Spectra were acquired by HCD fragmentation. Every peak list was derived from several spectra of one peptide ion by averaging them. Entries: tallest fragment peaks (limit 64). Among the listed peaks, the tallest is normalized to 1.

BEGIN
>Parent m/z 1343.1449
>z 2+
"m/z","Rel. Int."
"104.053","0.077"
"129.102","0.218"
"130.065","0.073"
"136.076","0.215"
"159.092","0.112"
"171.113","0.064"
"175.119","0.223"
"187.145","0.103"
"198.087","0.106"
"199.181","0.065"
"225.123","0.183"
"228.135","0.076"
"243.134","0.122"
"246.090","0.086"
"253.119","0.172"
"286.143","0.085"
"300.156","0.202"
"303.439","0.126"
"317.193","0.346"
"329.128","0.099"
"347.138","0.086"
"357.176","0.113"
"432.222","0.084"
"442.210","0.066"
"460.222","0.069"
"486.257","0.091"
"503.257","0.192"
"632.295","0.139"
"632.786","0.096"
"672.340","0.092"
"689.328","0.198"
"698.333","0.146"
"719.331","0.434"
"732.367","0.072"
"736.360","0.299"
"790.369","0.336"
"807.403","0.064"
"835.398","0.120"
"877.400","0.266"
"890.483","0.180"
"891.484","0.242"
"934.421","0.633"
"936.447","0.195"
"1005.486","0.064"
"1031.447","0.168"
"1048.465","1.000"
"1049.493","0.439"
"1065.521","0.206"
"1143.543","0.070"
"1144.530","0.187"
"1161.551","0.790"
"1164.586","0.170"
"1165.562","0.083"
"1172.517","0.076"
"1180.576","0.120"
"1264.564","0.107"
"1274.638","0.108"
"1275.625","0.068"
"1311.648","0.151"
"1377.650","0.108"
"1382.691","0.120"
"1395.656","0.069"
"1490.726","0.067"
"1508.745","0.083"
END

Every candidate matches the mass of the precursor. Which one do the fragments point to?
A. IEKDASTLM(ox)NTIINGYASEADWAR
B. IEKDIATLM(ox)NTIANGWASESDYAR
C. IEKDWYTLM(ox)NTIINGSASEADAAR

Choose C, IEKDWYTLM(ox)NTIINGSASEADAAR.

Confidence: very high
Peak labels:
175.119	y1
317.193	y3
432.222	y4
503.257	y5
632.295	y6
719.331	y7
790.369	y8
877.400	y9
934.421	y10
1048.465	y11
1161.551	y12
1274.638	y13
243.134	b2
486.257	b4
672.340	b5
835.398	b6
936.447	b7
1031.447	y11-NH3
1143.543	y12-H2O
1144.530	y12-NH3
736.360	y15-H2O++
225.123	b2-H2O
807.403	a6
228.135	int(IN)
104.053	immonium M
136.076	immonium Y
159.092	immonium W
1275.625	y13 isotope